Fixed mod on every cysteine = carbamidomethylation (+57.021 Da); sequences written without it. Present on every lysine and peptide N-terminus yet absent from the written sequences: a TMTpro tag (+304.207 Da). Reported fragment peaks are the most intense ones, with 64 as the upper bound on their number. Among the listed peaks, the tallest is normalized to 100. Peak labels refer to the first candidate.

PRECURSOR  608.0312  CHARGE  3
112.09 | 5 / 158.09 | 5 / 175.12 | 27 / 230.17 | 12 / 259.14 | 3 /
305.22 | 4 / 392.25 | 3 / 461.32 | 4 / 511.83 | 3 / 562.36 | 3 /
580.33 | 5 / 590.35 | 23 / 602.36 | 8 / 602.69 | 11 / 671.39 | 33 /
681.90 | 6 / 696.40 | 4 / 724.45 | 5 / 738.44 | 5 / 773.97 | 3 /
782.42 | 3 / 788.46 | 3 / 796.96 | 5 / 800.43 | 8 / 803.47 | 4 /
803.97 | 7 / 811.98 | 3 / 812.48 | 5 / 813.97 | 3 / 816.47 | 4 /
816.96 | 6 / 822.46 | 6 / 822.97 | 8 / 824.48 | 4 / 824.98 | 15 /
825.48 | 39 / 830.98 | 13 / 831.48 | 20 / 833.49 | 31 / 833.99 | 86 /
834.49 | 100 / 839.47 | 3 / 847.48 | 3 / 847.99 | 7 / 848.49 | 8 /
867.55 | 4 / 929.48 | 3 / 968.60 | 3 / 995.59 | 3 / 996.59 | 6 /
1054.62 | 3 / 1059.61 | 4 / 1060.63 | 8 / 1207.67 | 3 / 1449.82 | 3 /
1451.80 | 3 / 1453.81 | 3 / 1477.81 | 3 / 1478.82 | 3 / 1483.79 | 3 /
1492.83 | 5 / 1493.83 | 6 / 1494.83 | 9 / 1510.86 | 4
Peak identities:
- imm. R-NH3, 112.09
- y1-NH3, 158.09
- y1, 175.12
- y2-NH3, 259.14
- intact tag, 305.22
- b1, 461.32
- b3++, 511.83
- parent-NH3+++, 602.36
- parent-NH3+++ iso1, 602.69
- y7, 671.39
- b7++, 681.90
- b8++, 738.44
- b9++, 773.97
- y8-H2O, 782.42
- y8, 800.43
- b10++, 824.48
- y9, 929.48
Ranking:
1. RKEEPGGLATR | 99%
Mods: only the fixed ones
Chemical formula: C66[13C]14H138N20[15N]4O23
Calculated mass: 1821.0718 Da
Mass error: -0.0 ppm
Backbone bonds with an ion: 8 of 10
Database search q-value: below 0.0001
Order not shown by the fragments: P5-G7

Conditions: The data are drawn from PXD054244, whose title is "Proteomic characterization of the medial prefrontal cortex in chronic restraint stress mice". Species of origin: Mus musculus. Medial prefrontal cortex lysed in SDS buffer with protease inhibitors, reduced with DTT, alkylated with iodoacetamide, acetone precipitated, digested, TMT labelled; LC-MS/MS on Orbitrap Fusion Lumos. Sample details: material: medial prefrontal cortex. Proteolysis: trypsin. MS/MS acquired on Orbitrap Fusion Lumos.